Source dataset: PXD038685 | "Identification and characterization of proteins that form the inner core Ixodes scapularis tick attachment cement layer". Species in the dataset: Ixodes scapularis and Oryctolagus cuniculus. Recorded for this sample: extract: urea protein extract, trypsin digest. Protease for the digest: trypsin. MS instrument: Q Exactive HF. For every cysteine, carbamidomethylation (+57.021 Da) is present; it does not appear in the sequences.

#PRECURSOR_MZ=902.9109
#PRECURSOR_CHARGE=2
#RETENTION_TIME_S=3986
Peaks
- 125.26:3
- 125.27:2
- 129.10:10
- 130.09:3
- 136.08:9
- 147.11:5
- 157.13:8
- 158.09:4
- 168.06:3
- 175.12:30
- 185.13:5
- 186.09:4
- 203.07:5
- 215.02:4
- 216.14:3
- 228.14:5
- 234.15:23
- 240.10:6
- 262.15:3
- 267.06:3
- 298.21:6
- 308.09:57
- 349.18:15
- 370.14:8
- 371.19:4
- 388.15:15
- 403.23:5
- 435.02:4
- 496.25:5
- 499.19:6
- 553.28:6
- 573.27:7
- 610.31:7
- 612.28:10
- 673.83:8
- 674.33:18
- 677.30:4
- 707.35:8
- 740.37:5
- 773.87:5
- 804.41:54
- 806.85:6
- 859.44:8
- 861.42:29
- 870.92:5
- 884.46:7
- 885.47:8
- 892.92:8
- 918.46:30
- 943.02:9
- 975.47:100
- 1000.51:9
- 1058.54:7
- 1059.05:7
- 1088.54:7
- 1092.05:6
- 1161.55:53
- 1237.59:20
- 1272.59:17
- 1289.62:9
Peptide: SDGQQQWGGGPPGGFSSR (firm, 99%)
Precursor error: +8.2 ppm
Explained intensity: 55%
Neutral mass: 1803.807 Da
Order not shown by the fragments: S1-D2, G3-Q4
Annotated peaks:
m/z 158.09: y1-NH3
m/z 175.12: y1
m/z 186.09: internal GQ
m/z 203.07: b2
m/z 262.15: y2
m/z 349.18: y3
m/z 370.14: b4-H2O
m/z 388.15: b4
m/z 496.25: y4
m/z 499.19: b5-NH3
m/z 553.28: y5
m/z 610.31: y6
m/z 707.35: y7
m/z 804.41: y8
m/z 861.42: y9
m/z 918.46: y10
m/z 975.47: y11
m/z 1161.55: y12
m/z 1272.59: y13-NH3
m/z 1289.62: y13